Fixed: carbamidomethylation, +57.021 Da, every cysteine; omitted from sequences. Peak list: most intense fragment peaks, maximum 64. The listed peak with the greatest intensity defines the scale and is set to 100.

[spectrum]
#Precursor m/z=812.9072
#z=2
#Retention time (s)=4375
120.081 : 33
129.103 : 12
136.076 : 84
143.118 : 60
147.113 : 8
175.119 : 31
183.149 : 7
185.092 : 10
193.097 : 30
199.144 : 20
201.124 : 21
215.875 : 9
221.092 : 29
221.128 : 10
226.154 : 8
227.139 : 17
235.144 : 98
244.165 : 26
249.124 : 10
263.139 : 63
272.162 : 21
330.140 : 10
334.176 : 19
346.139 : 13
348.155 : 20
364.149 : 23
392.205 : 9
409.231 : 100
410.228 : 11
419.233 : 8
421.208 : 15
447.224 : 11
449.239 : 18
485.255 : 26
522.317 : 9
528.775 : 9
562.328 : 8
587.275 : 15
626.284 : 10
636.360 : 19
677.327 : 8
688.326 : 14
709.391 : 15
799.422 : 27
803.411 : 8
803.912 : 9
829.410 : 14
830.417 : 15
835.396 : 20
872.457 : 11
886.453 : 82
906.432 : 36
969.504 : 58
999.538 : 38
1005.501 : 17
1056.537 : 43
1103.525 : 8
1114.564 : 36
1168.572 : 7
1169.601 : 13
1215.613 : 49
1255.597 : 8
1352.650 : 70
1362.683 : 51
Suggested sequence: YVFTDISYNIPHR
Est. probability: 0.99
Modified residues: none
Elemental formula: C76H109N19O21
Monoisotopic mass: 1623.8045 Da
Mass error: -2.9 ppm
Share of listed intensity explained: 51%
Cleavages seen: 10 of 12
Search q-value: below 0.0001
Organism: Mus musculus
Assigned peaks: 175.119 y1; 409.231 y3; 522.317 y4; 636.360 y5; 799.422 y6; 886.453 y7; 999.538 y8; 1114.564 y9; 1215.613 y10; 1362.683 y11; 263.139 b2; 626.284 b5; 392.205 y3-NH3; 235.144 a2; 803.912 precursor-H2O²⁺; 201.124 internal IS; 221.128 internal FT-CO; 249.124 internal FT; 346.139 internal FTD-H2O; 364.149 internal FTD; 120.081 imm. F; 136.076 imm. Y

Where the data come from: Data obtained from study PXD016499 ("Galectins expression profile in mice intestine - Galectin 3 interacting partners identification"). Species sampled: Mus musculus. The sample: strain: C57BL/6; material: jejunum enterocytes. Peptides were produced with trypsin as the protease. The method of fragmentation was HCD.